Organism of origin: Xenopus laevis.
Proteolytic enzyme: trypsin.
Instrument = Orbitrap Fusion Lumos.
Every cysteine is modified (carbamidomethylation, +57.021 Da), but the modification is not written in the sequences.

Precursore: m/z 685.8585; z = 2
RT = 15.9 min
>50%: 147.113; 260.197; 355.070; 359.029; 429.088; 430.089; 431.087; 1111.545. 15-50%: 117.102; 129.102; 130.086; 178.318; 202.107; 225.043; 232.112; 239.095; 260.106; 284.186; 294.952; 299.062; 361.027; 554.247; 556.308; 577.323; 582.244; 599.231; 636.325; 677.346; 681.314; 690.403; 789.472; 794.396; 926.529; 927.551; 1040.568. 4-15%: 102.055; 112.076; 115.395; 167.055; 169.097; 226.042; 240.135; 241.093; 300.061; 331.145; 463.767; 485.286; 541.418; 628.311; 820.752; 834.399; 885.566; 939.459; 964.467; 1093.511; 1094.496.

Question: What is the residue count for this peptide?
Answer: A total of 12 residues.

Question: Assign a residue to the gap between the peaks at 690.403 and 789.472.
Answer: The spacing comes out at 99.069. That corresponds to valine (V), residue mass 99.068.

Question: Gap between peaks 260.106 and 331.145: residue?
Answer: Peak-to-peak difference 71.039; matches alanine (A), residue mass 71.037.

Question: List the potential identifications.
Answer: VCANHVISTEIK, probability 99%

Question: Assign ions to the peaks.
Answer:
* 147.113 = y1
* 260.197 = y2
* 577.323 = y5
* 690.403 = y6
* 789.472 = y7
* 926.529 = y8
* 463.767 = y8 2+
* 1040.568 = y9
* 556.308 = y10 2+
* 636.325 = y11 2+
* 260.106 = b2
* 331.145 = b3
* 582.244 = b5
* 681.314 = b6
* 794.396 = b7
* 129.102 = y1-H2O
* 130.086 = y1-NH3
* 964.467 = b9-H2O
* 1093.511 = b10-H2O
* 1094.496 = b10-NH3
* 232.112 = a2
* 554.247 = a5
* 677.346 = precursor-NH3 2+
* 102.055 = imm E

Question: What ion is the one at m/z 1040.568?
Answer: The peak at m/z 1040.568 comes from y9, that is, the last 9 residues (NHVISTEIK), charge 1+.

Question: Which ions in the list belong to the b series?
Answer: b2, b3, b5, b6 and b7.

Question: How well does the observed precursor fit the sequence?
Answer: The calculated m/z is 685.8585, so the error is 0.0 ppm.

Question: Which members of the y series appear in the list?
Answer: y1, y2, y5, y6, y7, y8, y9, y10 and y11.